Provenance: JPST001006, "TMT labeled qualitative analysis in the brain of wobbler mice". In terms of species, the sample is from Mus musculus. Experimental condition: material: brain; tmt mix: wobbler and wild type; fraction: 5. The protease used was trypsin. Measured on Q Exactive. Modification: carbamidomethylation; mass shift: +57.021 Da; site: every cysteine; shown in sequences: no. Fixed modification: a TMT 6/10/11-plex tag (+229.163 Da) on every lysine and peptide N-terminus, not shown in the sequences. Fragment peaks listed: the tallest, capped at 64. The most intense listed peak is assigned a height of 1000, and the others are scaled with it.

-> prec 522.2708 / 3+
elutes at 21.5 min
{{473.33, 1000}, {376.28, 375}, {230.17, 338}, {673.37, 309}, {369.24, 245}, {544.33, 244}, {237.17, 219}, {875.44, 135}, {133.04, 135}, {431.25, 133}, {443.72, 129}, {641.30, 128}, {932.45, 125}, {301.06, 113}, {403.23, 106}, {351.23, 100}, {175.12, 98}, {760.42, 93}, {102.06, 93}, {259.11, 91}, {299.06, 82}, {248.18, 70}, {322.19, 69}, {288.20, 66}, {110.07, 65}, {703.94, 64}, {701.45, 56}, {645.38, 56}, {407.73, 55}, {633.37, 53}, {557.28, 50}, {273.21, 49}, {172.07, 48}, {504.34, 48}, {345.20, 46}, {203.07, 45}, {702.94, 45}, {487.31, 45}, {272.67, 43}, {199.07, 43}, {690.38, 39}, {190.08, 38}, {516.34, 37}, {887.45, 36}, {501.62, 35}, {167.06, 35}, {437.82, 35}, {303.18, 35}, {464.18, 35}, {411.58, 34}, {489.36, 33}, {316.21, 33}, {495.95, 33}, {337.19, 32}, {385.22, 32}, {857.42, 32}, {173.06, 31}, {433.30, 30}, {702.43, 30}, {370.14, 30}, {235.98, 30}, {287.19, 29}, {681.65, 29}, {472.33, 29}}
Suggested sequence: GGSLESDGCPK (almost certain, 99%)
Mass error: -4.0 ppm | Species: Mus musculus
Explained peaks:
{{473.33, 1000} = y(2), {376.28, 375} = y(1), {230.17, 338} = whole tag, {673.37, 309} = b(5), {369.24, 245} = none, {544.33, 244} = b(4), {237.17, 219} = y(2)^2+, {875.44, 135} = b(7), {133.04, 135} = imm C(cam), {431.25, 133} = b(3), {443.72, 129} = none, {641.30, 128} = none, {932.45, 125} = b(8), {301.06, 113} = none, {403.23, 106} = none, {351.23, 100} = none, {175.12, 98} = none, {760.42, 93} = b(6), {102.06, 93} = imm E, {259.11, 91} = none, {299.06, 82} = none, {248.18, 70} = none, {322.19, 69} = none, {288.20, 66} = none, {110.07, 65} = none, {703.94, 64} = none, {701.45, 56} = none, {645.38, 56} = a(5), {407.73, 55} = none, {633.37, 53} = y(3), {557.28, 50} = none, {273.21, 49} = none, {172.07, 48} = none, {504.34, 48} = none, {345.20, 46} = none, {203.07, 45} = SD internal, {702.94, 45} = none, {487.31, 45} = none, {272.67, 43} = none, {199.07, 43} = none, {690.38, 39} = y(4), {190.08, 38} = none, {516.34, 37} = none, {887.45, 36} = none, {501.62, 35} = none, {167.06, 35} = none, {437.82, 35} = none, {303.18, 35} = none, {464.18, 35} = none, {411.58, 34} = none, {489.36, 33} = none, {316.21, 33} = none, {495.95, 33} = none, {337.19, 32} = none, {385.22, 32} = none, {857.42, 32} = b(7)-H2O, {173.06, 31} = DG internal, {433.30, 30} = none, {702.43, 30} = none, {370.14, 30} = none, {235.98, 30} = none, {287.19, 29} = b(1), {681.65, 29} = none, {472.33, 29} = none}